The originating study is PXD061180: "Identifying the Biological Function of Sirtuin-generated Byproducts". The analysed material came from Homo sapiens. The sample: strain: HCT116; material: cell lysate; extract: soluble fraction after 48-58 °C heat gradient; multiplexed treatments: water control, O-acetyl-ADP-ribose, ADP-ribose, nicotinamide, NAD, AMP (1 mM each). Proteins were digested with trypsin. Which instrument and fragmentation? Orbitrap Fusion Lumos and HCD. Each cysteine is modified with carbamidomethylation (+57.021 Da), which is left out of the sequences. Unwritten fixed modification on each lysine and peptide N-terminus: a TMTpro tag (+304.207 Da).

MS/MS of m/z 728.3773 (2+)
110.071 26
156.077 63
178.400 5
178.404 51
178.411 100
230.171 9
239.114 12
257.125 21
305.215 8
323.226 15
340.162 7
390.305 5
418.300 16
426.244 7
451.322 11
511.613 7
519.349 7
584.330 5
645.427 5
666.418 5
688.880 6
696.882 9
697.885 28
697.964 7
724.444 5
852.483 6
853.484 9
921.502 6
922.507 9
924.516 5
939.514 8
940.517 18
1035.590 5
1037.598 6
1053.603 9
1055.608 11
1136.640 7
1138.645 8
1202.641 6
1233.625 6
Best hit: LTFGESLM[+15.9949]TH [99%]
Modified residues: oxidation on M8
Formula: C58[13C]7H103N13[15N]2O20S
Precursor error: +0.0 ppm
Explained intensity: 34%
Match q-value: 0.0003
Species: Homo sapiens
Order taken from the database: G4-E5, L7-M8
Fragment assignments: immonium H 110.07, y1 156.08, y2-H2O 239.11, y2 257.13, tag ion 305.22, y3-CH4SO 340.16, a1 390.31, b1 418.30, b2 519.35, b3 666.42, b5 852.48, b6-H2O 921.50, b6 939.51